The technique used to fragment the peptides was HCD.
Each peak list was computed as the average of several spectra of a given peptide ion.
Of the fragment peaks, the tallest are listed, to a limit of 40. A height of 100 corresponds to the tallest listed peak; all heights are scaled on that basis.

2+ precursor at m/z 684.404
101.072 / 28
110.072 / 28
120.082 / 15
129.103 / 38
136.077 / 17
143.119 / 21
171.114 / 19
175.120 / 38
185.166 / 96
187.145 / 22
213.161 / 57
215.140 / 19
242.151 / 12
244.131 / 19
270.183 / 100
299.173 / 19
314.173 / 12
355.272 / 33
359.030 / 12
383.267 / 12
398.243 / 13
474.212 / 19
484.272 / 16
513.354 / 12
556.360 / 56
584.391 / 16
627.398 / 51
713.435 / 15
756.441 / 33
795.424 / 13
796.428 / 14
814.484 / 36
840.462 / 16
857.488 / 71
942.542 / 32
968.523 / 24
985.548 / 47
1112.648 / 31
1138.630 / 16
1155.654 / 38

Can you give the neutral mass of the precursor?
Take the m/z, subtract 1.00728, multiply what remains by 2, and you get 1366.793 Da.

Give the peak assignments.
175.120 → y1
556.360 → y4
627.398 → y5
756.441 → y6
857.488 → y7
985.548 → y8
1155.654 → y10
213.161 → b2
270.183 → b3
383.267 → b4
840.462 → y7-NH3
968.523 → y8-NH3
484.272 → y8-H2O++
1138.630 → y10-NH3
795.424 → b8-NH3
185.166 → a2
355.272 → a4
143.119 → int(GL-CO)
171.114 → int(GL)
242.151 → int(LQ)
299.173 → int(GLQ)
398.243 → int(VGLQ)
101.072 → imm(Q)

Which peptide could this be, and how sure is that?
{"IVGLQTEAPLK[Carbamyl]R": "99%"}